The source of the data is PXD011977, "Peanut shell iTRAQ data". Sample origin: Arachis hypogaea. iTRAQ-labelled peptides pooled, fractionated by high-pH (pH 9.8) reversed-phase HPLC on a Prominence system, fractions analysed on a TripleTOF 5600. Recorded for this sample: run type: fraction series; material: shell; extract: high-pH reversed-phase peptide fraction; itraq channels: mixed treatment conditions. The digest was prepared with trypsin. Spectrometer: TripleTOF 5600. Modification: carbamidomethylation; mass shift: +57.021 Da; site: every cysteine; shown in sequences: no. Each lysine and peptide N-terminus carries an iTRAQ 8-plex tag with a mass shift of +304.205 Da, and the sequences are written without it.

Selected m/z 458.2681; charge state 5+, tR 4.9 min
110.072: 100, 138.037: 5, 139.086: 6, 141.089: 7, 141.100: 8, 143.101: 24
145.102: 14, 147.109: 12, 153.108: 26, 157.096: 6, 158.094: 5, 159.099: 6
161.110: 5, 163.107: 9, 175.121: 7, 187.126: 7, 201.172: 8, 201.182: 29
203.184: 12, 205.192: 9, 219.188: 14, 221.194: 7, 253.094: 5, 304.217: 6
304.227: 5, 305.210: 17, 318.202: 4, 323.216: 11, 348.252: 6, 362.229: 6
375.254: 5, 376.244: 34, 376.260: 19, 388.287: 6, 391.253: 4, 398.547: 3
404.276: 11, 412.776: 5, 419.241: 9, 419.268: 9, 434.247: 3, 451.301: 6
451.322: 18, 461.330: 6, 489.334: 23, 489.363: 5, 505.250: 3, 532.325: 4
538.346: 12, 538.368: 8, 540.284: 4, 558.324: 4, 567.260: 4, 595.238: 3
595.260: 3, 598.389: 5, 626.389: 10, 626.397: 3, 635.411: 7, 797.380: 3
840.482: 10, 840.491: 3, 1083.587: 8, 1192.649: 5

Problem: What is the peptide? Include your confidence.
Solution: ALHVDQDHKPSK (confidence 99%)

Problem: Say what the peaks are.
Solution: 451.322 is y1+ | 538.346 is y2+ | 635.411 is y3+ | 318.202 is y3++ | 376.244 is b1+ | 489.334 is b2+ | 626.389 is b3+ | 840.491 is b5+ | 1083.587 is b7+ | 348.252 is a1+ | 461.330 is a2+ | 598.389 is a3+ | 110.072 is H immonium